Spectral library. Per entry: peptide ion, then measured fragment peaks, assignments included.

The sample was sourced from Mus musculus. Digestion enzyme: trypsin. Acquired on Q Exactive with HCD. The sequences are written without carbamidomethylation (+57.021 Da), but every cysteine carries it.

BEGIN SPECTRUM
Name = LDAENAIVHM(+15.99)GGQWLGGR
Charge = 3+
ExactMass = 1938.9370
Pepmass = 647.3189
mass	relative abundance	Annotation
136.075	0.31
147.112	0.20
158.092	0.22	y1-NH3+
175.118	0.22	y1+
183.112	0.65
201.123	0.82	a2+
206.422	0.38
206.434	0.91
226.082	0.25
229.117	1.00	b2+
237.134	0.24
244.092	0.37
273.123	0.21
289.161	0.45	y3+
299.170	0.37	NAI internal
300.154	0.23	b3+
302.878	0.24
315.129	0.36	AEN internal
337.150	0.22
360.121	0.42
386.166	0.32	AENA internal
402.245	0.24	y4+
501.194	0.35
525.764	0.45	y10-CH4SO++
557.763	0.36	y10++
607.295	0.25	y11++
637.319	0.23
638.317	0.24
724.378	0.24
824.922	0.25
830.424	0.84	y8+
856.922	0.21
882.433	0.26
913.462	0.79	y9-CH4SO+
914.454	0.23
977.464	0.65	y9+
1050.523	0.89	y10-CH4SO+
1114.519	0.48	y10+
1149.593	0.38	y11-CH4SO+
1213.592	0.26	y11+
END SPECTRUM
Confidence: 0.99

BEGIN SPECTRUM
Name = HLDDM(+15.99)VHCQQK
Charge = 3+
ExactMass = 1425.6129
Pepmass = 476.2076
mass	relative abundance	Annotation
101.071	0.04	immonium Q
102.055	0.07
104.107	0.08
110.071	1.00	immonium H
129.102	0.44	y1-H2O+
130.086	0.14	y1-NH3+
147.112	0.13	y1+
175.118	0.08
178.133	0.06
205.379	0.14
205.391	0.07
223.155	0.21	a2+
240.133	0.05
251.149	0.19	b2+
288.202	0.05
289.095	0.05	CQ internal
338.181	0.08	a3+
350.662	0.09	y5++
366.177	0.04	b3+
418.688	0.05
429.766	0.14
454.877	0.07	precursor-CH4SO+++
455.212	0.08	precursor-CH4SO+++ M+1
466.277	0.06
481.203	0.14	b4+
501.242	0.05
512.701	0.04	b8++
521.215	0.05
556.742	0.06
563.261	0.12	y4+
564.236	0.05	b5-CH4SO+
576.731	0.05	b9++
581.302	0.07
613.284	0.04
628.238	0.04	b5+
630.282	0.05
663.308	0.07	b6-CH4SO+
699.310	0.05
700.317	0.15	y5+
797.377	0.05
END SPECTRUM
Confidence: 0.90